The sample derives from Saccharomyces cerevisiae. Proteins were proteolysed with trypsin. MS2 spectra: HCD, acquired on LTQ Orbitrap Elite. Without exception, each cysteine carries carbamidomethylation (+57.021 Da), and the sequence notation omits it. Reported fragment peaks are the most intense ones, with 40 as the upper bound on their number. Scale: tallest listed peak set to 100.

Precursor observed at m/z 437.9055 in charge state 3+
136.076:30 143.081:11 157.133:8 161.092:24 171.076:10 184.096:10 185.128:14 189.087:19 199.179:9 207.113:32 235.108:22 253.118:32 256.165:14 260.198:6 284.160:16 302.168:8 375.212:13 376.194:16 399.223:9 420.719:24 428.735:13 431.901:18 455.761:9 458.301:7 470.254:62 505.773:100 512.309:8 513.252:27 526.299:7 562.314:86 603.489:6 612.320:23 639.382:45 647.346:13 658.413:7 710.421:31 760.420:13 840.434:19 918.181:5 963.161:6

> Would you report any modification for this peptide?
Yes. What should be reported: succinylation on K6.

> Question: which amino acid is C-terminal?
It is arginine (R).

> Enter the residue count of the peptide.
Residues: 12.

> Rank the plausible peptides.
STLAVK(succ)VHGGSR
P(correct): 90%

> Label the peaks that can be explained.
y4 (376.194) | y5 (513.252) | y6 (612.320) | y7 (840.434) | y7²⁺ (420.719) | y8²⁺ (470.254) | y9²⁺ (505.773) | y10²⁺ (562.314) | y10³⁺ (375.212) | b2 (189.087) | b3 (302.168) | b2-H2O (171.076) | b3-H2O (284.160) | a2 (161.092) | prec-H2O³⁺ (431.901) | LA-CO internal (157.133) | LA internal (185.128) | AVK(succ) internal (399.223) | LAVK(succ) internal (512.309)